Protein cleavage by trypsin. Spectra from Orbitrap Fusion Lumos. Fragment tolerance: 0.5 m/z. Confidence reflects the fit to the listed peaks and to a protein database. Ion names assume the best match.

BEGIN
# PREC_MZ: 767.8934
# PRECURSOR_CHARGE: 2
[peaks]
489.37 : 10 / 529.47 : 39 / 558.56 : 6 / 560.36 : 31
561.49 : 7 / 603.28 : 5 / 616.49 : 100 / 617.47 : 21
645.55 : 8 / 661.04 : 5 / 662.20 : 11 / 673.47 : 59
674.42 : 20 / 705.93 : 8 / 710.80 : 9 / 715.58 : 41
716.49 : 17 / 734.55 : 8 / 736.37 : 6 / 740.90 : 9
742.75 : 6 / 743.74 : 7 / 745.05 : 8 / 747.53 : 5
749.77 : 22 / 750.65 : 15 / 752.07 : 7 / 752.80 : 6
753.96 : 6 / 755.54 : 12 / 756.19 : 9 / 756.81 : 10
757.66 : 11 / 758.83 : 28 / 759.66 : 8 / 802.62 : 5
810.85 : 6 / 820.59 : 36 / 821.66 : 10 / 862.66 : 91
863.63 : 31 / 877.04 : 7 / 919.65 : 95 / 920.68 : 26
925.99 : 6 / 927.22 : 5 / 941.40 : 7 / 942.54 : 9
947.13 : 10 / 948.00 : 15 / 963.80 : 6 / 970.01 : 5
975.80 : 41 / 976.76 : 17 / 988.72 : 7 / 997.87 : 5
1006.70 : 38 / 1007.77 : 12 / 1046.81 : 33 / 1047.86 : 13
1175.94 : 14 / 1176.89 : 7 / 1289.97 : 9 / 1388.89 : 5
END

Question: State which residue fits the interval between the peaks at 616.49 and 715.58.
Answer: Gap of 99.09 observed, consistent with residue mass 99.07 for valine (V).

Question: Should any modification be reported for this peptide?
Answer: No, none to report.

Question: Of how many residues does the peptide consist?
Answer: 14 residues.

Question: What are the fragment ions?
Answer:
616.49 → y6
919.65 → b8
862.66 → y8
673.47 → b6
975.80 → y9
715.58 → y7
529.47 → y5
1006.70 → b9
820.59 → b7
1046.81 → y10
560.36 → b5
863.63 → y8 13C
920.68 → b8 13C
617.47 → y6 13C
674.42 → b6 13C
716.49 → y7 13C
976.76 → y9 13C
1175.94 → y11
1047.86 → y10 13C
1007.77 → b9 13C
662.20 → y12++
489.37 → b4
821.66 → b7 13C
710.80 → y13++
645.55 → a6
1176.89 → y11 13C
988.72 → b9-H2O
561.49 → b5 13C
1388.89 → b13
802.62 → b7-H2O

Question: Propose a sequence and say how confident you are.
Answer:
  DPFEAIFVSPGEVK, secure, 99%